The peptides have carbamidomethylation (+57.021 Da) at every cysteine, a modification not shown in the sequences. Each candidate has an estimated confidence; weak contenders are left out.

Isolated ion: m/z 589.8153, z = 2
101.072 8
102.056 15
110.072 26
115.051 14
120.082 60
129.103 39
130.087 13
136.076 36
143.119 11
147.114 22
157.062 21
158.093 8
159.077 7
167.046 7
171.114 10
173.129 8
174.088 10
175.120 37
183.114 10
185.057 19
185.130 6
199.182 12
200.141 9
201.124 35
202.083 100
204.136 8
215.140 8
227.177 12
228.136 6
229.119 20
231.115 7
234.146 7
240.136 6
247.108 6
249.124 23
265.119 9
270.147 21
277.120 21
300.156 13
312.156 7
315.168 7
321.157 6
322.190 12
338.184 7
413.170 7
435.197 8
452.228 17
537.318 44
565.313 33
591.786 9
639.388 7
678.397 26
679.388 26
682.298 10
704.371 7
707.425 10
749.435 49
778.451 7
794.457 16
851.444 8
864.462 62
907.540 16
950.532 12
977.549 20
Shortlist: {"SNIDALINYR": 0.99}
Mods: none; Formula: C51H83N15O17; Calculated mass: 1177.6091 Da; Mass error: +5.9 ppm; Explained intensity: 41%; Bonds covered: 8 of 9; Organism: Candida albicans
Marked peaks:
| m/z | ion |
|---|---|
| 175.120 | y1 |
| 338.184 | y2 |
| 452.228 | y3 |
| 565.313 | y4 |
| 678.397 | y5 |
| 749.435 | y6 |
| 864.462 | y7 |
| 977.549 | y8 |
| 202.083 | b2 |
| 315.168 | b3 |
| 158.093 | y1-NH3 |
| 321.157 | y2-NH3 |
| 435.197 | y3-NH3 |
| 185.057 | b2-NH3 |
| 413.170 | b4-NH3 |
| 174.088 | a2 |
| 300.156 | internal-IDA |
| 136.076 | imm Y |

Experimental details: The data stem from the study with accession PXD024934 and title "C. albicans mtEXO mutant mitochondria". Derived from Candida albicans. Recorded for this sample: material: isolated mitochondria; extract: FASP trypsin digest. The peptides come from proteins digested with trypsin. Spectra were acquired by HCD fragmentation; the instrument was LTQ Orbitrap Elite.